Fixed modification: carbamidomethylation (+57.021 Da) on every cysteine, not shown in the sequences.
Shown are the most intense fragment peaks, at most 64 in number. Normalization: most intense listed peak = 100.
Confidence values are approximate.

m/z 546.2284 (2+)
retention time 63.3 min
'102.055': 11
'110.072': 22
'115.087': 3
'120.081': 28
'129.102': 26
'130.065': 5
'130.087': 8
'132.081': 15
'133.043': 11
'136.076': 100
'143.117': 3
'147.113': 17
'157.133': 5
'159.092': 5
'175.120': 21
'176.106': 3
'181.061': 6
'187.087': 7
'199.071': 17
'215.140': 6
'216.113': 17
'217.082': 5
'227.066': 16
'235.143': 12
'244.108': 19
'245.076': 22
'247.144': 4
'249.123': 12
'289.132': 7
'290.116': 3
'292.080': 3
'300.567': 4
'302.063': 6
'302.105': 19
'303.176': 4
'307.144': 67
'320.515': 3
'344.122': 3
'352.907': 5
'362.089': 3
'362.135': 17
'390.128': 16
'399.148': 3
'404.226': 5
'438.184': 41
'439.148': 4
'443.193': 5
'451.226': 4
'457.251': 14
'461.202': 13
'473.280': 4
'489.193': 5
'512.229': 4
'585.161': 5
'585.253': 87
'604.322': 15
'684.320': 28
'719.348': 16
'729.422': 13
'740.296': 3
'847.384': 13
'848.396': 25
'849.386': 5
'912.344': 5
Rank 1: EDYVFMCK (prob. 0.99)
Theoretical neutral mass: 1090.4464 Da; Precursor error: -3.8 ppm; Intensity explained: 58%; Neutral mass: 1090.442 Da
Fragment assignments: 136.076 = Y immonium, 585.253 = y4+, 307.144 = y2+, 438.184 = y3+, 120.081 = F immonium, 684.320 = y5+, 129.102 = y1-H2O+, 245.076 = b2+, 147.113 = y1+, 227.066 = b2-H2O+, 390.128 = b3-H2O+, 847.384 = y6+, 133.043 = C(cam) immonium, 102.055 = a1+, 130.087 = y1-NH3+, 289.132 = y2-H2O+, 217.082 = a2+, 489.193 = b4-H2O+, 439.148 = internal-FMC, 247.144 = internal-VF, 292.080 = internal-MC, 290.116 = y2-NH3+

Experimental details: Species of origin: Arabidopsis thaliana. Experimental condition: strain: Columbia-0; genotype: wild type. Peptides were produced with trypsin as the protease. Spectra from Q Exactive HF, fragmentation method HCD.